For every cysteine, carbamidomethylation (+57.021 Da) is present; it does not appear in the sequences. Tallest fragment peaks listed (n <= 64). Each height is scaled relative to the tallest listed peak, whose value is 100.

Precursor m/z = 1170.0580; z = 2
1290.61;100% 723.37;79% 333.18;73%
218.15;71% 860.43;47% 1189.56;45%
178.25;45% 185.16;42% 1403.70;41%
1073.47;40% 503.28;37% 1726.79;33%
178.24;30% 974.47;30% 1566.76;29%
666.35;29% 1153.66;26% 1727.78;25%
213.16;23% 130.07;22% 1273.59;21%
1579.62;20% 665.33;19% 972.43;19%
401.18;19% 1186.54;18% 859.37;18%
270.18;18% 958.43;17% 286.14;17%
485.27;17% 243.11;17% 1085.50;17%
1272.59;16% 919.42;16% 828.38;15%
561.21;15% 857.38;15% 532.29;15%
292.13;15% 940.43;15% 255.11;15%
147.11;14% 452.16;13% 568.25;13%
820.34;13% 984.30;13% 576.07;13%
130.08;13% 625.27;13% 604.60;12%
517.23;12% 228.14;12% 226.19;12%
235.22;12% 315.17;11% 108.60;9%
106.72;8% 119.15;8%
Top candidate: LVGTNQCYITSQNHGYAVDAK (almost certain, 99%)
Mods: only the fixed ones; Formula: C100H155N29O34S; Calculated monoisotopic mass: 2338.1012 Da; Precursor error: +0.1 ppm; Intensity explained: 63%; Bonds covered: 16 of 20; From protein: Carbamoyl phosphate synthase small chain (carA, A0A2D3LLD8); Organism: Prevotella intermedia; Neutral mass: 2338.101 Da; Order not shown by the fragments: L1-V2, T4-N5, S11-Q12, A17-V18
Annotation: 147.11 -> y1, 185.16 -> a2, 213.16 -> b2, 218.15 -> y2, 243.11 -> internal NQ, 270.18 -> b3, 286.14 -> internal AVD, 292.13 -> internal GYA, 315.17 -> y3-H2O, 333.18 -> y3, 401.18 -> internal GTNQ, 452.16 -> internal QCY, 485.27 -> b5, 503.28 -> y5, 666.35 -> y6, 723.37 -> y7, 828.38 -> b15-H2O++, 860.43 -> y8, 919.42 -> y16-NH3++, 974.47 -> y9, 1085.50 -> y10-NH3, 1189.56 -> y11, 1272.59 -> y12-H2O, 1273.59 -> y12-NH3, 1290.61 -> y12, 1403.70 -> y13, 1566.76 -> y14, 1726.79 -> y15

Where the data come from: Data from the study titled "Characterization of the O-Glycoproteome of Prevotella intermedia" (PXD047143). The sample was sourced from Prevotella intermedia ATCC 25611 = DSM 20706. Conditions of this sample: strain: ATCC 25611. The proteins had been digested by trypsin. Instrument: Orbitrap Fusion Lumos, HCD.